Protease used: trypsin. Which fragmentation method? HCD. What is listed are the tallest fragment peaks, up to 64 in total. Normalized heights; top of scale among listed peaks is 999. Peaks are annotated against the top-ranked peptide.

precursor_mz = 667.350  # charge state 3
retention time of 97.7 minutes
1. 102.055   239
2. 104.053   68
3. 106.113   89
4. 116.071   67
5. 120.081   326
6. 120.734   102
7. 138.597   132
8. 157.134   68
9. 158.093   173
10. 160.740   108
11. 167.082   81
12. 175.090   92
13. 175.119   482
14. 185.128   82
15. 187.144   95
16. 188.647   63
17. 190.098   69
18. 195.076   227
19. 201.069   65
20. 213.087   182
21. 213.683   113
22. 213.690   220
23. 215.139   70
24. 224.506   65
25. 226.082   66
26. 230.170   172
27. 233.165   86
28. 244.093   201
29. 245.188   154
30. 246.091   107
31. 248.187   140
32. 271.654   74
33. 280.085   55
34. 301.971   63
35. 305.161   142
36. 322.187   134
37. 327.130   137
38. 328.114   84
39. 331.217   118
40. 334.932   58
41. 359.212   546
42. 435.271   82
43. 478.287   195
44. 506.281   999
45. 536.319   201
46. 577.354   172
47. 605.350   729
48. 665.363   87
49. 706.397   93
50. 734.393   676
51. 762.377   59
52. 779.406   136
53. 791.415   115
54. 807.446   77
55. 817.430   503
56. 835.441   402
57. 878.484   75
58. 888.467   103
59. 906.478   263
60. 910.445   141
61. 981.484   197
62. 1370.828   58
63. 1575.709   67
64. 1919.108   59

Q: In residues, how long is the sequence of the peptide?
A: Peptide length = 15 residues.

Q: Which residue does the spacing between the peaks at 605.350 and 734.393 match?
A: Gap: 129.043 | Match: glutamate (E) | Residue mass: 129.043

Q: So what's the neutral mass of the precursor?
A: It comes to 1999.028 Da, via (m/z − 1.00728) × 3.

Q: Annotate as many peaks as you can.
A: 102.055 imm. E; 104.053 imm. M; 120.081 imm. F; 157.134 internal AL-CO; 158.093 y1-NH3; 175.119 y1; 185.128 internal AL; 187.144 internal TL-CO; 215.139 internal TL; 226.082 internal NE-H2O; 230.170 whole tag; 244.093 internal NE; 246.091 internal MN; 305.161 y2-NH3; 322.187 y2; 331.217 a1; 359.212 b1; 435.271 y3; 478.287 a2; 506.281 b2; 536.319 y4; 577.354 a3; 605.350 b3; 665.363 y5; 706.397 a4; 734.393 b4; 762.377 y6-NH3; 779.406 y6; 807.446 a5; 817.430 b5-H2O; 835.441 b5; 878.484 a6; 888.467 b6-H2O; 906.478 b6; 910.445 y7; 981.484 y8

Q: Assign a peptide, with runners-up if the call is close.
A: [TMT6plex]-EFVETALAMNETLFR, 99%

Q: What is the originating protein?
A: Polyadenylate-binding protein 2 (Pabp2, Q7KNF2), residues 148 to 162.

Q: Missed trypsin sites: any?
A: Count: 0.

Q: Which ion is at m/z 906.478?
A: Peak m/z 906.478 -> b6: the first 6 residues (EFVETA), charge 1+.